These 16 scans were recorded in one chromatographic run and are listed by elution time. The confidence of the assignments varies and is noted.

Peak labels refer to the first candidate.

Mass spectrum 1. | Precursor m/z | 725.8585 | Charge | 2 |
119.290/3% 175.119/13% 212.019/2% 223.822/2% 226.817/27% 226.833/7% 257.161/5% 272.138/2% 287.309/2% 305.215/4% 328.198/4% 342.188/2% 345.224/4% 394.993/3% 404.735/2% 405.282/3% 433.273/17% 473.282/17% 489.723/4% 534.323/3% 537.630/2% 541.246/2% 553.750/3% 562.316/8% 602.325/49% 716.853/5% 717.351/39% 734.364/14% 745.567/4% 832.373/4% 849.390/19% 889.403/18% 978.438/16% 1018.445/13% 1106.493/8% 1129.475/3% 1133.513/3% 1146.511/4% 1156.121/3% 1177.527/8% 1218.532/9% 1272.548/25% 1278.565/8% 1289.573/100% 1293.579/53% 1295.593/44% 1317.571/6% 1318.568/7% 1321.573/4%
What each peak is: 175.119: y1 +R, 345.224: y3 +AV, 473.282: y4 +Q, 602.325: y5 +E, 717.351: y6 +D, 832.373: y7 +D, 889.403: y8 +G, 1018.445: y9 +E, 433.273: b1 +(tmtpro)-Q, 562.316: b2 +E, 734.364: b4 +GD, 849.390: b5 +D, 978.438: b6 +E, 1106.493: b7 +Q, 1177.527: b8 +A, 257.161: y2-NH3, 328.198: y3-NH3, 405.282: a1, 534.323: a2, 716.853: p-H2O++, 305.215: tag ion
Match: (tmtpro)-QEGDDEQAVR
Confidence in the match: 99%
Other possibilities: none
Observed mass: 1449.702 Da

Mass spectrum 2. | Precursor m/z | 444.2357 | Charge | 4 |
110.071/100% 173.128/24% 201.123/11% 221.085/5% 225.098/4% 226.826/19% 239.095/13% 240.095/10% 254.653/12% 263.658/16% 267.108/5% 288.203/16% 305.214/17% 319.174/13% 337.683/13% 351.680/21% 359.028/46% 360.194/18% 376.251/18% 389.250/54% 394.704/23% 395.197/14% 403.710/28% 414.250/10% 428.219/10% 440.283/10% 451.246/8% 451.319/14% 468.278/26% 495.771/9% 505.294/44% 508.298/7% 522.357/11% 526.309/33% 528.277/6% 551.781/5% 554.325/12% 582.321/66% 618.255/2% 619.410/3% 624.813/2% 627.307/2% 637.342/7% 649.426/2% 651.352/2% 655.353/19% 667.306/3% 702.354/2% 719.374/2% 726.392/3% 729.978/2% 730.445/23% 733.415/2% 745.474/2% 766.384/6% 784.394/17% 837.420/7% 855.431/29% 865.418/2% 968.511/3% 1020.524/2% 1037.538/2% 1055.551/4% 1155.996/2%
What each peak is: 288.203: y2 +LR, 389.250: y3 +T, 526.309: y4 +H, 263.658: y4++, 655.353: y5 +E, 784.394: y6 +E, 855.431: y7 +A, 428.219: y7++, 968.511: y8 +L, 1055.551: y9 +S, 528.277: y9++, 468.278: b1 +(tmtpro)-Y, 582.321: b2 +N, 719.374: b3 +H, 360.194: b3++, 403.710: b4++ +S, 495.771: b6++ +LA, 624.813: b8++ +EE, 508.298: y4-H2O, 254.653: y4-H2O++, 637.342: y5-H2O, 319.174: y5-H2O++, 766.384: y6-H2O, 837.420: y7-H2O, 1037.538: y9-H2O, 702.354: b3-NH3, 351.680: b3-NH3++, 394.704: b4-H2O++, 395.197: b4-NH3++, 451.246: b5-H2O++, 551.781: b7-NH3++, 440.283: a1, 554.325: a2, 173.128: int. SL-CO, 201.123: int. SL, 225.098: int. HS, 267.108: int. EH, 110.071: immonium H, 305.214: tag ion
Match: (tmtpro)-YNHSLAEEHTLR
Confidence in the match: 99%
Other possibilities: none
Observed mass: 1772.914 Da

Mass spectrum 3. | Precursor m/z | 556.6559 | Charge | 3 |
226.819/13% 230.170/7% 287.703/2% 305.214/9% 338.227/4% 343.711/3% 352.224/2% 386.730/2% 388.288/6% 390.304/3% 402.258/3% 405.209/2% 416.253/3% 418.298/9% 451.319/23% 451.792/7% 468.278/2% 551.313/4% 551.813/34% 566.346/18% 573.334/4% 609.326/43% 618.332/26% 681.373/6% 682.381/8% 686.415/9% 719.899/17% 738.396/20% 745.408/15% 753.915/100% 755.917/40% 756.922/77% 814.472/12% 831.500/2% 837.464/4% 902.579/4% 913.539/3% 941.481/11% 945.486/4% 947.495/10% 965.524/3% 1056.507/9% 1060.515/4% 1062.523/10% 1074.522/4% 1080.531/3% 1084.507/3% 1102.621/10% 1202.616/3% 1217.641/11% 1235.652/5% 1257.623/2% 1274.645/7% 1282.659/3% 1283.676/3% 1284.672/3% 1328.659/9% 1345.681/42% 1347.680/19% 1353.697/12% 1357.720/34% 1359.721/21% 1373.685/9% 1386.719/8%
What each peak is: 451.319: y1 +K(tmtpro), 566.346: y2 +D, 681.373: y3 +D, 738.396: y4 +G, 837.464: y5 +V, 965.524: y6 +Q, 418.298: b1 +(tmtpro)-I, 287.703: b2++ +R, 352.224: b3++ +E, 831.500: b4 +Q, 416.253: b4++, 1102.621: b7 +VGD, 551.813: b7++, 1217.641: b8 +D, 609.326: b8++, 686.415: b3-NH3, 343.711: b3-NH3++, 814.472: b4-NH3, 913.539: b5-NH3, 390.304: a1, 305.214: tag ion
Match: (tmtpro)-IREQVGDDK(tmtpro)
Confidence in the match: 99%
Other possibilities: none
Observed mass: 1666.946 Da

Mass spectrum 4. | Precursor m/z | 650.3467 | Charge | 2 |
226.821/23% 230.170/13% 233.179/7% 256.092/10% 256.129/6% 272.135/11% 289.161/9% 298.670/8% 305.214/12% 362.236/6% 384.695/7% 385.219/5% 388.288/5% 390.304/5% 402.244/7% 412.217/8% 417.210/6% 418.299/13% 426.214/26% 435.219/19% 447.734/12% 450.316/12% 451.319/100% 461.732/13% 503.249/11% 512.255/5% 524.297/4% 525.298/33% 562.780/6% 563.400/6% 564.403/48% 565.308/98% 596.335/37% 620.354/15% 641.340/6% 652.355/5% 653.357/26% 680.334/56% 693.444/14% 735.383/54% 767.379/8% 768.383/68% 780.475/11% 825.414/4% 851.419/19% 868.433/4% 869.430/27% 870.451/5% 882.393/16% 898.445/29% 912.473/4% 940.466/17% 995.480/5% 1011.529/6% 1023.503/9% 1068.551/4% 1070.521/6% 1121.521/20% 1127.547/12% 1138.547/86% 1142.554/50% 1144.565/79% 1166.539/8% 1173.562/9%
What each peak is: 289.161: y3 +GGR, 402.244: y4 +I, 565.308: y5 +Y, 680.334: y6 +D, 882.393: y8 +SD, 418.299: b1 +(tmtpro)-L, 620.354: b3 +SD, 735.383: b4 +D, 898.445: b5 +Y, 1011.529: b6 +I, 1068.551: b7 +G, 272.135: y3-NH3, 385.219: y4-NH3, 390.304: a1, 870.451: a5, 641.340: p-H2O++, 305.214: tag ion
Match: (tmtpro)-LSDDYIGGR
Confidence in the match: 99%
Other possibilities: none
Observed mass: 1298.679 Da

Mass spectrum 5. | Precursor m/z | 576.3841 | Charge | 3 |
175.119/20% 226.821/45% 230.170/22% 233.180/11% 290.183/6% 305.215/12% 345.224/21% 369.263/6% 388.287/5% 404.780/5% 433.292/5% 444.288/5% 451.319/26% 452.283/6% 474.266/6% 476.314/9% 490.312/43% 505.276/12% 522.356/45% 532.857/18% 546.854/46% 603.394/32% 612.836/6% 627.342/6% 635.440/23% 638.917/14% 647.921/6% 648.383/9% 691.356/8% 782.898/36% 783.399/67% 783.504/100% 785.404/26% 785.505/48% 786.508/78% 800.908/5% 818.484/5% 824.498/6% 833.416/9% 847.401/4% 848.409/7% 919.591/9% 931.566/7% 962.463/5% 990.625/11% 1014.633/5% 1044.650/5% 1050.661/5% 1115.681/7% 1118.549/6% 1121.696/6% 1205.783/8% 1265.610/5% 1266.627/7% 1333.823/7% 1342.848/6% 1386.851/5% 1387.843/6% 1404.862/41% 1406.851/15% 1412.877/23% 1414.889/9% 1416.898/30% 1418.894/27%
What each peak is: 451.319: y1 +K(tmtpro), 522.356: y2 +A, 635.440: y3 +I, 919.591: y6 +GNL, 990.625: y7 +A, 369.263: b1++ +(tmtpro)-K(tmtpro), 404.780: b2++ +A, 433.292: b3++ +G, 490.312: b4++ +N, 546.854: b5++ +L, 1205.783: b6 +I, 603.394: b6++, 638.917: b7++ +A, 305.215: tag ion
Match: (tmtpro)-K(tmtpro)AGNLIAK(tmtpro)
Confidence in the match: 99%
Other possibilities: none
Observed mass: 1726.130 Da

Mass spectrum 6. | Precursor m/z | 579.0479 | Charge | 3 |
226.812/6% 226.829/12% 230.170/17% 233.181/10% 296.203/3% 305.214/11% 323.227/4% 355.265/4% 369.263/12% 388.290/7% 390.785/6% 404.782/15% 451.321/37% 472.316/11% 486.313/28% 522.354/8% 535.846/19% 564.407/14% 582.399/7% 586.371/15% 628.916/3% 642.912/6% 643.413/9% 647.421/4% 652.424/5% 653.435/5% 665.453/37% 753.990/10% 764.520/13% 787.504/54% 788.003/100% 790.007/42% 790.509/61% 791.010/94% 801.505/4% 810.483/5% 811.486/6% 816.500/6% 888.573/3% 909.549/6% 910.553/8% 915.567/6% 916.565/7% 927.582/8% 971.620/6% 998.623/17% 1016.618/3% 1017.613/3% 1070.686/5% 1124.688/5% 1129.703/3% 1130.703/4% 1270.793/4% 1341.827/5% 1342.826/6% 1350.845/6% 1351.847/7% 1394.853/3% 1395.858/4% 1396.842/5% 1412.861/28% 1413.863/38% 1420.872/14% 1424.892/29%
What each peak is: 451.321: y1 +K(tmtpro), 564.407: y2 +L, 665.453: y3 +T, 764.520: y4 +V, 927.582: y5 +Y, 998.623: y6 +A, 369.263: b1++ +(tmtpro)-K(tmtpro), 404.782: b2++ +A, 971.620: b3 +Y, 486.313: b3++, 1070.686: b4 +V, 535.846: b4++, 586.371: b5++ +T, 642.912: b6++ +L, 910.553: y5-NH3, 305.214: tag ion, 643.413: b6++ isotope
Match: (tmtpro)-K(tmtpro)AYVTLK(tmtpro)
Confidence in the match: 99%
Other possibilities: none
Observed mass: 1734.122 Da

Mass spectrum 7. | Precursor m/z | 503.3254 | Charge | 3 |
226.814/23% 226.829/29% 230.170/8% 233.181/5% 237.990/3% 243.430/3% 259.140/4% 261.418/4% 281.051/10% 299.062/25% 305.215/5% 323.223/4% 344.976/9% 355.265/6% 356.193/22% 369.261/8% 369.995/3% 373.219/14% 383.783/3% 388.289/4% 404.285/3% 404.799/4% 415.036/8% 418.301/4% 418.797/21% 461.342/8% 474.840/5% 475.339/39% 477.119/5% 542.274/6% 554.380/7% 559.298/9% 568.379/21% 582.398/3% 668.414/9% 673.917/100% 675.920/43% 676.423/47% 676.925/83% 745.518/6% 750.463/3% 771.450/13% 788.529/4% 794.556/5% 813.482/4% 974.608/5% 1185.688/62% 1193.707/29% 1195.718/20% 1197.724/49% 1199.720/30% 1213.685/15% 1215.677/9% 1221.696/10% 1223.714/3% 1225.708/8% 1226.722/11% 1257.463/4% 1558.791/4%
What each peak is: 373.219: y3 +PTR, 559.298: y4 +W, 771.450: y6 +VI, 369.261: b1++ +(tmtpro)-K(tmtpro), 418.797: b2++ +V, 475.339: b3++ +I, 568.379: b4++ +W, 259.140: y2-NH3, 356.193: y3-NH3, 542.274: y4-NH3, 305.215: tag ion
Match: (tmtpro)-K(tmtpro)VIWPTR
Confidence in the match: 90%
Other possibilities: none
Observed mass: 1506.954 Da

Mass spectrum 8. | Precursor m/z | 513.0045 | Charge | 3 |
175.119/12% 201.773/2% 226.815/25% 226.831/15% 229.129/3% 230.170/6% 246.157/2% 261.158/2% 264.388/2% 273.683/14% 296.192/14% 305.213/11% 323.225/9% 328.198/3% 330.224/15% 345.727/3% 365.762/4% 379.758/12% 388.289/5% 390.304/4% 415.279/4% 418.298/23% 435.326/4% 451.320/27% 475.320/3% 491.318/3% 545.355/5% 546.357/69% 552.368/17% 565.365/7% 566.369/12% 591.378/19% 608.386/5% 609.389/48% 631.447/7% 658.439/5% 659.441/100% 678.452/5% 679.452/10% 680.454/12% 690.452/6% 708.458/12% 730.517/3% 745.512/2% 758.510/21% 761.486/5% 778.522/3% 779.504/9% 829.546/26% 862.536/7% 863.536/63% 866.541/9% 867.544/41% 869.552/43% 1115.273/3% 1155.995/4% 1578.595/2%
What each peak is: 451.320: y1 +K(tmtpro), 552.368: y2 +T, 609.389: y3 +G, 708.458: y4 +V, 418.298: b1 +(tmtpro)-L, 546.357: b2 +Q, 659.441: b3 +L, 758.510: b4 +V, 829.546: b5 +A, 591.378: y3-H2O, 296.192: y3-H2O++, 690.452: y4-H2O, 345.727: y4-H2O++, 761.486: y5-H2O, 390.304: a1, 631.447: a3, 730.517: a4, 305.213: tag ion
Match: (tmtpro)-LQLVAVGTK(tmtpro)
Confidence in the match: 99%
Other possibilities: none
Observed mass: 1535.992 Da

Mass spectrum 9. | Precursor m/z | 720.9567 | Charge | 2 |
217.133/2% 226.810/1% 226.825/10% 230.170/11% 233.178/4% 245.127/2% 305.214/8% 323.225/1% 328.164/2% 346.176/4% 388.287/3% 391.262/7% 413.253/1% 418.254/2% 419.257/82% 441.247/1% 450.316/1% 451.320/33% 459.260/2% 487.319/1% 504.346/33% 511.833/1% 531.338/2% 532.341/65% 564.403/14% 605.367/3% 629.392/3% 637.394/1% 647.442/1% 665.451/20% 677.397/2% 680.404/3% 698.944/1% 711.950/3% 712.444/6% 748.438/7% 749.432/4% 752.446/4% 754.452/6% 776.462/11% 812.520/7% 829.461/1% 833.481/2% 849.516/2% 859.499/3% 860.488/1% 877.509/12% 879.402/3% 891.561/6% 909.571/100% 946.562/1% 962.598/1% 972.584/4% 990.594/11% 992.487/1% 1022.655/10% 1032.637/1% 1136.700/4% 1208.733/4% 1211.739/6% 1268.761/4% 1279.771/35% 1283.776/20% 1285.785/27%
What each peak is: 451.320: y1 +K(tmtpro), 564.403: y2 +L, 665.451: y3 +T, 812.520: y4 +F, 909.571: y5 +P, 1022.655: y6 +I, 511.833: y6++, 419.257: b1 +(tmtpro)-N, 532.341: b2 +I, 629.392: b3 +P, 776.462: b4 +F, 877.509: b5 +T, 990.594: b6 +L, 647.442: y3-H2O, 891.561: y5-H2O, 859.499: b5-H2O, 860.488: b5-NH3, 972.584: b6-H2O, 391.262: a1, 504.346: a2, 849.516: a5, 962.598: a6, 711.950: p-H2O++, 712.444: p-NH3++, 217.133: int. PF-CO, 245.127: int. PF, 328.164: int. PFT-H2O, 346.176: int. PFT, 459.260: int. IPFT, 305.214: tag ion
Match: (tmtpro)-NIPFTLK(tmtpro)
Confidence in the match: 99%
Other possibilities: none
Observed mass: 1439.899 Da

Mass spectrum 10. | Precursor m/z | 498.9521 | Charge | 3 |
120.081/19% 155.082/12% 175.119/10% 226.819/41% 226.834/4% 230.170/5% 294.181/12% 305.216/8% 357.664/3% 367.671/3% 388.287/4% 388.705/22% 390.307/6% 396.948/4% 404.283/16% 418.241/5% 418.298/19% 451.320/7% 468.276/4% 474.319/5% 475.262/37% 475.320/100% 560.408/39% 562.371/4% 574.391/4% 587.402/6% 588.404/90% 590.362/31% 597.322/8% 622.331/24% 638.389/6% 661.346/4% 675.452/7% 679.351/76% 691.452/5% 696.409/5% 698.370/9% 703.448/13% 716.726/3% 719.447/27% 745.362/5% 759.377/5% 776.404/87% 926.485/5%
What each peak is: 175.119: y1 +R, 418.241: y4 +GSV, 475.262: y5 +G, 622.331: y6 +F, 679.351: y7 +G, 776.404: y8 +P, 388.705: y8++, 418.298: b1 +(tmtpro)-L, 475.320: b2 +G, 588.404: b3 +I, 719.447: b4 +M, 661.346: y7-H2O, 759.377: y8-NH3, 390.307: a1, 560.408: a3, 691.452: a4, 155.082: int. PG, 120.081: immonium F, 305.216: tag ion
Match: (tmtpro)-LGIMPGFGGSVR
Confidence in the match: 99%
Other possibilities: none
Observed mass: 1493.834 Da

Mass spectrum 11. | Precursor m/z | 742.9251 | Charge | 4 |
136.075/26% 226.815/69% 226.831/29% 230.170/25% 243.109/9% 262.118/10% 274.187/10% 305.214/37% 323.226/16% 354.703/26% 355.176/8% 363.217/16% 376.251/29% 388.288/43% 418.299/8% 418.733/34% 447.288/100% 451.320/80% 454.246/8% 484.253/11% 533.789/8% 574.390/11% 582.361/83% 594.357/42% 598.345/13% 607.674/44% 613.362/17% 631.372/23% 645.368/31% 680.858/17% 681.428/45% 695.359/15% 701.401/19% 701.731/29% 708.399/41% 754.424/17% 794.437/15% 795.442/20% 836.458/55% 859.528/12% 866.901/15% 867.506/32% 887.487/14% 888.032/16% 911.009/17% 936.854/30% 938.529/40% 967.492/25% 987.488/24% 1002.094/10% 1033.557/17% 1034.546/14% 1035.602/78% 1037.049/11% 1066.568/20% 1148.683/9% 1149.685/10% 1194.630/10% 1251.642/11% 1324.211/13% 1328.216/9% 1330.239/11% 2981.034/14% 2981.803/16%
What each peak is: 451.320: y1 +K(tmtpro), 582.361: y2 +M, 681.428: y3 +V, 867.506: y4 +W, 1035.602: y6 +PA, 1148.683: y7 +L, 859.528: y9++ +HK(tmtpro), 888.032: y10++ +G, 376.251: b1 +(tmtpro)-A, 447.288: b2 +A, 594.357: b3 +F, 708.399: b4 +N, 836.458: b5 +Q, 967.492: b6 +M, 1066.568: b7 +V, 1194.630: b8 +Q, 1251.642: b9 +G, 911.009: b11++ +HK(tmtpro), 607.674: b11+++, 645.368: b12+++ +L, 701.401: b14+++ +PA, 243.109: int. NQ, 262.118: int. FN, 355.176: int. PAW, 454.246: int. PAWV, 305.214: tag ion, 701.731: b14+++ isotope, 1149.685: y7 isotope
Match: (tmtpro)-AAFNQMVQGHK(tmtpro)LPAWVMK(tmtpro)
Confidence in the match: 99%
Other possibilities: none
Observed mass: 2967.671 Da

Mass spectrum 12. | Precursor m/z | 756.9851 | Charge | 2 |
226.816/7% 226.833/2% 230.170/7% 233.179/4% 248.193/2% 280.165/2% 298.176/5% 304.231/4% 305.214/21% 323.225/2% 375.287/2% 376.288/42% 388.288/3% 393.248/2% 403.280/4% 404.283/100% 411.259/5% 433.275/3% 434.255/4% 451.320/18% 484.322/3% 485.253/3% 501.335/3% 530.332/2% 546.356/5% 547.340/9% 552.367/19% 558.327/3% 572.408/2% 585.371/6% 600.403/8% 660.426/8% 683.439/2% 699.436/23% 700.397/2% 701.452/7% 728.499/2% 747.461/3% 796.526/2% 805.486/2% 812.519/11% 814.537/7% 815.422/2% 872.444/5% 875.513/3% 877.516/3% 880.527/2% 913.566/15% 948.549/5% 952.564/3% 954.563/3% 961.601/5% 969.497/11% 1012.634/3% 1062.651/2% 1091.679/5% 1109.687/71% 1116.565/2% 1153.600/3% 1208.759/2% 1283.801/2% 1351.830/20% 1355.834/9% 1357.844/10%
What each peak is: 451.320: y1 +K(tmtpro), 552.367: y2 +T, 699.436: y3 +F, 812.519: y4 +L, 913.566: y5 +T, 1012.634: y6 +V, 1109.687: y7 +P, 404.283: b1 +(tmtpro)-V, 501.335: b2 +P, 600.403: b3 +V, 701.452: b4 +T, 814.537: b5 +L, 961.601: b6 +F, 1062.651: b7 +T, 1091.679: y7-H2O, 683.439: b4-H2O, 796.526: b5-H2O, 376.288: a1, 572.408: a3, 280.165: int. PVT-H2O, 298.176: int. PVT, 411.259: int. PVTL, 558.327: int. PVTLF, 305.214: tag ion
Match: (tmtpro)-VPVTLFTK(tmtpro)
Confidence in the match: 99%
Other possibilities: none
Observed mass: 1511.956 Da
Apparently also in the isolation window: (tmtpro)-ELLSQYDFPGDDTPIVR/3 at m/z 757.06, with 484.322: y4, 547.340: b2, 585.371: y5, 660.426: b3, 700.397: y6, 747.461: b4, 815.422: y7, 872.444: y8, 875.513: b5, 969.497: y9, 1116.565: y10, 1153.600: b7

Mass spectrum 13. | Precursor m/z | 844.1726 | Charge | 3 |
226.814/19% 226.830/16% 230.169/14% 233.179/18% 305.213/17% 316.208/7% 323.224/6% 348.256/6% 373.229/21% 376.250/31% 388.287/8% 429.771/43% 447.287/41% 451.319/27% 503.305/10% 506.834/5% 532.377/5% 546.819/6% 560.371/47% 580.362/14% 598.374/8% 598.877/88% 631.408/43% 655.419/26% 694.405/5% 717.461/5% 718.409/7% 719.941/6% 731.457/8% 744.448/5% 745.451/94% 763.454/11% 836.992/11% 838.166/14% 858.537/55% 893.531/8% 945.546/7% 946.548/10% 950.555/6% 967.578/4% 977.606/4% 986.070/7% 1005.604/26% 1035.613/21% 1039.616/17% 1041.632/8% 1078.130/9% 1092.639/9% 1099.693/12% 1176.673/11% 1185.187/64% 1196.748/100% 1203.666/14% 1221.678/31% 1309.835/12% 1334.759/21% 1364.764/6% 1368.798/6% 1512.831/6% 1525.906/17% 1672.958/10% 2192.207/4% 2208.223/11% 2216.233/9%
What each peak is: 451.319: y1 +K(tmtpro), 580.362: y2 +E, 506.834: y3++ +K(tmtpro), 1099.693: y4 +S, 1196.748: y5 +P, 598.877: y5++, 1309.835: y6 +L, 655.419: y6++, 719.941: y7++ +E, 1525.906: y8 +S, 763.454: y8++, 836.992: y9++ +F, 893.531: y10++ +L, 950.555: y11++ +N, 986.070: y12++ +A, 1078.130: y14++ +AL, 376.250: b1 +(tmtpro)-A, 447.287: b2 +A, 560.371: b3 +L, 631.408: b4 +A, 745.451: b5 +N, 858.537: b6 +L, 1005.604: b7 +F, 1092.639: b8 +S, 1221.678: b9 +E, 1334.759: b10 +L, 1203.666: b9-H2O, 348.256: a1, 532.377: a3, 717.461: a5, 977.606: a7, 838.166: p-H2O+++, 305.213: tag ion
Match: (tmtpro)-AALANLFSELPSK(tmtpro)EK(tmtpro)
Confidence in the match: 50%
Other possibilities: (tmtpro)-AALANIFSELPSK(tmtpro)EK(tmtpro), probability 50%
The I/L forms fit the peaks equally well.
Observed mass: 2529.496 Da

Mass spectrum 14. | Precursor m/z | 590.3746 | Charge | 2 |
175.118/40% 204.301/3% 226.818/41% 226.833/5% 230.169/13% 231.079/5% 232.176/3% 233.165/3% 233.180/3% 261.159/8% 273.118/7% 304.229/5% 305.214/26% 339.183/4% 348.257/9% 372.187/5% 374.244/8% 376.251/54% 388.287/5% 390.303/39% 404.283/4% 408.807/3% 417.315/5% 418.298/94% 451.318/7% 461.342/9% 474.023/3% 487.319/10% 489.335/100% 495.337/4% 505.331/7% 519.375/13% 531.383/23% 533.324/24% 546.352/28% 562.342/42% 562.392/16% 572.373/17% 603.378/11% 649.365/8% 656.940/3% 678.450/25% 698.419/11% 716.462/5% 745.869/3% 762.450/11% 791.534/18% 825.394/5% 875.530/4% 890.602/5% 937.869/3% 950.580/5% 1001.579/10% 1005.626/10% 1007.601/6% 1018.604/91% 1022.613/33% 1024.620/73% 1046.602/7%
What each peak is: 175.118: y1 +R, 649.365: y5, 762.450: y6 +L, 418.298: b1 +(tmtpro)-I, 531.383: b2 +L, 678.450: b3 +F, 791.534: b4 +L, 890.602: b5 +V, 1005.626: b6 +D, 273.118: y2-NH3, 372.187: y3-NH3, 390.303: a1, 374.244: int. LFL, 305.214: tag ion
Match: (tmtpro)-ILFLVDR
Confidence in the match: 98%
Other possibilities: none
Observed mass: 1178.735 Da

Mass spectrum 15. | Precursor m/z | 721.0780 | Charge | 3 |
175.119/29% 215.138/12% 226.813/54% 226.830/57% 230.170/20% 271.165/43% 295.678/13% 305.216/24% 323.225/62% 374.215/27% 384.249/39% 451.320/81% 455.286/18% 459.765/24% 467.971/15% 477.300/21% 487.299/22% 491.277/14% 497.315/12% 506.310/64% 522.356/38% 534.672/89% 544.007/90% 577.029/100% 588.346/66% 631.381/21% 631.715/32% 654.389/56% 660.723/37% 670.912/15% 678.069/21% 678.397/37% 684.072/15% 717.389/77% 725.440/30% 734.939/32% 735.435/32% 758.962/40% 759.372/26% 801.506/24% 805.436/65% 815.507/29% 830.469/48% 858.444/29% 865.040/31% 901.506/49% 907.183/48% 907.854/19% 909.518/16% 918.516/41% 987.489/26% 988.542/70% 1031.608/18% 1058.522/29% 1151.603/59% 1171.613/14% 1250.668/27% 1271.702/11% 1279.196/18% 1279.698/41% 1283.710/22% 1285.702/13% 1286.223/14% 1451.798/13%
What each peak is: 451.320: y1 +K(tmtpro), 522.356: y2 +A, 491.277: b2 +(tmtpro)-DA, 805.436: b5 +VSQ, 918.516: b6 +I, 1031.608: b7 +I, 305.216: tag ion
Match: (tmtpro)-DAVSQIITFGTMAAK(tmtpro)
Confidence in the match: 99%
Other possibilities: none
Observed mass: 2160.212 Da

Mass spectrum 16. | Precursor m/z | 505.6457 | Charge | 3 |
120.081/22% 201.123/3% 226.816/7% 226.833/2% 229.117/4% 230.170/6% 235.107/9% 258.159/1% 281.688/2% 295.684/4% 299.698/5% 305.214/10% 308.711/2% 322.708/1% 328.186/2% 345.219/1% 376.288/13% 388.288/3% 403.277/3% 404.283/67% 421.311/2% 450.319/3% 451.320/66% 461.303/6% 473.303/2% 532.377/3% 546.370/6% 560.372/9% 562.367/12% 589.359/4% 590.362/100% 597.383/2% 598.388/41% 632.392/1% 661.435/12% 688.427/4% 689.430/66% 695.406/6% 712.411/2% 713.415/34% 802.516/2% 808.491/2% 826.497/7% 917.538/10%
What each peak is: 451.320: y1 +K(tmtpro), 598.388: y2 +F, 299.698: y2++, 713.415: y3 +D, 826.497: y4 +L, 404.283: b1 +(tmtpro)-V, 590.362: b2 +W, 689.430: b3 +V, 802.516: b4 +L, 917.538: b5 +D, 695.406: y3-H2O, 808.491: y4-H2O, 376.288: a1, 562.367: a2, 661.435: a3, 201.123: int. LD-CO, 229.117: int. LD, 328.186: int. VLD, 120.081: immonium F, 305.214: tag ion
Match: (tmtpro)-VWVLDFK(tmtpro)
Confidence in the match: 99%
Other possibilities: none
Observed mass: 1513.915 Da

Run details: Proteins were digested with trypsin. The data come from Orbitrap Fusion Lumos.